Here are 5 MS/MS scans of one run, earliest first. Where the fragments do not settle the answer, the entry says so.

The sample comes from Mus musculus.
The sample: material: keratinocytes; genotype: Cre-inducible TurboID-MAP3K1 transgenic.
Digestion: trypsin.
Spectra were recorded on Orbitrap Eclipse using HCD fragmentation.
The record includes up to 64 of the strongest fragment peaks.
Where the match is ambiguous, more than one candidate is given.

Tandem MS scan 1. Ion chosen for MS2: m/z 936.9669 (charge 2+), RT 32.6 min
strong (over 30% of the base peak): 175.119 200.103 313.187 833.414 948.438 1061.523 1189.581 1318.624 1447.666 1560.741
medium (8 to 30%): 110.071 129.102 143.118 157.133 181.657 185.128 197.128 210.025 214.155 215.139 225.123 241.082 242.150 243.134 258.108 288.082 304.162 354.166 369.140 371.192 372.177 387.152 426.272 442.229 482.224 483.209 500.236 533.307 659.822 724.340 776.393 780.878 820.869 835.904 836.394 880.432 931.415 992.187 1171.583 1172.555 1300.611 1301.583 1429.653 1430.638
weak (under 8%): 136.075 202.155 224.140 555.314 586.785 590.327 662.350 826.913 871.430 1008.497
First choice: IAQLEEQLD[Carbamidomethyl]NETKER
Match confidence: 50%
Close rivals: IAQLEEQLDNE[Carbamidomethyl]TKER (10%); IAQLEEQLDNETK[Carbamidomethyl]ER (5%); none of these (35%)
The peaks do not settle the modification site.
Fragment ions, assuming the first:
* 157.13 = a2
* 175.12 = y1
* 185.13 = b2
* 200.10 = int. AQ
* 214.16 = int. QL-CO
* 215.14 = int. LE-CO
* 225.12 = int. LE-H2O
* 242.15 = int. QL
* 243.13 = int. LE
* 258.11 = int. EQ
* 304.16 = y2
* 313.19 = b3
* 354.17 = int. LEE-H2O
* 369.14 = int. EEQ-H2O
* 371.19 = int. QLE
* 372.18 = int. LEE
* 387.15 = int. EEQ
* 426.27 = b4
* 442.23 = int. AQLE
* 500.24 = int. QLEE
* 533.31 = y4
* 555.31 = b5
* 586.79 = y9-NH3++
* 659.82 = y10++
* 662.35 = y5
* 724.34 = y11++
* 776.39 = y6
* 780.88 = y12++
* 835.90 = y13-H2O++
* 836.39 = y13-NH3++
* 871.43 = y14-H2O++
* 880.43 = y14++
* 931.42 = y7-NH3
* 948.44 = y7
* 1061.52 = y8
* 1171.58 = y9-H2O
* 1172.56 = y9-NH3
* 1189.58 = y9
* 1300.61 = y10-H2O
* 1301.58 = y10-NH3
* 1318.62 = y10
* 1429.65 = y11-H2O
* 1430.64 = y11-NH3
* 1447.67 = y11
* 1560.74 = y12

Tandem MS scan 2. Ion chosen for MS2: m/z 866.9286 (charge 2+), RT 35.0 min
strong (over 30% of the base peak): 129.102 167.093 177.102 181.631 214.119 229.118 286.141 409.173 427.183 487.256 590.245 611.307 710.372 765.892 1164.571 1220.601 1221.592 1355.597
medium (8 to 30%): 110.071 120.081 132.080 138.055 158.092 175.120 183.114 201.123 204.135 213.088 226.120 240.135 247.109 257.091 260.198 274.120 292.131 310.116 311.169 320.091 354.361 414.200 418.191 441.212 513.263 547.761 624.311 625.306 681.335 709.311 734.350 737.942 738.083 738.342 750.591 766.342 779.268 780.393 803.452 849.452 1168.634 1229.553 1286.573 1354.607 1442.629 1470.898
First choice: LDVNAPDIDVH[Carbamidomethyl]GPEGK
Match confidence: 25%
Close rivals: LDVNAPDIDVHGPE[Carbamidomethyl]GK (10%); none of these (65%)
The peaks do not settle the modification site.
Fragment ions, assuming the first:
* 110.07 = imm. H
* 129.10 = y1-H2O
* 201.12 = a2
* 204.14 = y2
* 229.12 = b2
* 487.26 = y5
* 513.26 = b5
* 681.34 = y6
* 780.39 = y7
* 1220.60 = y11

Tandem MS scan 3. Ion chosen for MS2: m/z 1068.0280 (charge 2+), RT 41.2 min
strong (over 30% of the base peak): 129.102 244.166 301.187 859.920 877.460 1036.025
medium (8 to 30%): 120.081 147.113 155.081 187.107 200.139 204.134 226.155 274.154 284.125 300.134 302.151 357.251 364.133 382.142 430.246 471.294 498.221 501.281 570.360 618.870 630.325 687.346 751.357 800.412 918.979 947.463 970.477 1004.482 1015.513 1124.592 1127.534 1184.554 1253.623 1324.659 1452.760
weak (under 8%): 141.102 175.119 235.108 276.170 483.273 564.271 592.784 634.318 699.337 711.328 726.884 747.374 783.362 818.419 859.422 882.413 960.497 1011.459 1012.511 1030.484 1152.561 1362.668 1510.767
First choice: FSM[Oxidation]PGFKAEGPEVD[Carbamidomethyl]VNLPK
Match confidence: 35%
Close rivals: FSM[Oxidation]PGFKAEGPE[Carbamidomethyl]VDVNLPK (35%); none of these (30%)
The peaks do not settle the modification site.
Fragment ions, assuming the first:
* 120.08 = imm. F
* 129.10 = y1-H2O
* 147.11 = y1
* 226.16 = y2-H2O
* 235.11 = b2
* 244.17 = y2
* 284.13 = int. EGP
* 302.15 = int. PGF
* 357.25 = y3
* 364.13 = b3-H2O
* 382.14 = b3
* 430.25 = int. PGFK
* 471.29 = y4
* 498.22 = int. PEVD[Carbamidomethyl]
* 501.28 = int. PGFKA
* 570.36 = y5
* 630.33 = int. PGFKAE
* 711.33 = int. PEVD[Carbamidomethyl]VN
* 726.88 = y13++
* 783.36 = b14++
* 800.41 = y14++
* 818.42 = b8-CH4SO
* 877.46 = y16++
* 882.41 = b8
* 947.46 = b9-CH4SO
* 1004.48 = b10-CH4SO
* 1011.46 = b9
* 1036.03 = parent-CH4SO++
* 1124.59 = y10
* 1253.62 = y11
* 1324.66 = y12
* 1452.76 = y13

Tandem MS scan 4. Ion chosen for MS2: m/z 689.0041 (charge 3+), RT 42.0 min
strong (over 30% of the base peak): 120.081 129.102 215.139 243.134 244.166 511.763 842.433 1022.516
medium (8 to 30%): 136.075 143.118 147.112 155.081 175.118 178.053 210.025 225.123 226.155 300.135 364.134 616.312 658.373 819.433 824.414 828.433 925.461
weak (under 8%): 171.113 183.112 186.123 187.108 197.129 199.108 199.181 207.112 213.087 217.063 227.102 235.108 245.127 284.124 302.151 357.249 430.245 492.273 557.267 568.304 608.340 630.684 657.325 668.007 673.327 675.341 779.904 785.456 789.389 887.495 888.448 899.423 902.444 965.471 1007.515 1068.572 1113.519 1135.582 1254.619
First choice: no confident match

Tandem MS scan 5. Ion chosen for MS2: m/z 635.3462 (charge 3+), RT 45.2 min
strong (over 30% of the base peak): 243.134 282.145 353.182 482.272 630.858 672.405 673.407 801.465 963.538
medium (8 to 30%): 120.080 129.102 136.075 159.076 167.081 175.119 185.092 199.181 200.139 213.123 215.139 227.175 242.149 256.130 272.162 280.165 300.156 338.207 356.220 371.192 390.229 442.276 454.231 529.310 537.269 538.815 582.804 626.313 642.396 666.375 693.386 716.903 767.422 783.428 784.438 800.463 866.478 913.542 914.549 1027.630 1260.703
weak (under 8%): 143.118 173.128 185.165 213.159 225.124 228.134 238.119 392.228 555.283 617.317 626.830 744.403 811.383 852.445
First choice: [Formyl]-IASATTAPSIPSHLSPGLR
Match confidence: 85%
Close rivals: none of these (15%)
PTMs: formylation on the N-terminus | Matched intensity: 46% | From protein: Mitogen-activated protein kinase kinase kinase 1 (Map3k1, P53349) | Position in protein: 1445-1463
Fragment ions:
* 159.08 = int. AS
* 167.08 = int. PS-H2O
* 175.12 = y1
* 185.09 = int. PS
* 213.12 = b2
* 238.12 = int. APS-H2O
* 256.13 = int. APS
* 272.16 = a3
* 282.15 = b3-H2O
* 300.16 = b3
* 353.18 = b4-H2O
* 371.19 = b4
* 390.23 = y7++
* 442.28 = y4
* 454.23 = b5-H2O
* 482.27 = y9++
* 529.31 = y5
* 538.82 = y10++
* 626.31 = b7-H2O
* 630.86 = y12++
* 642.40 = y6
* 666.38 = y13++
* 716.90 = y14++
* 767.42 = y15++
* 866.48 = y8
* 963.54 = y9
* 1260.70 = y12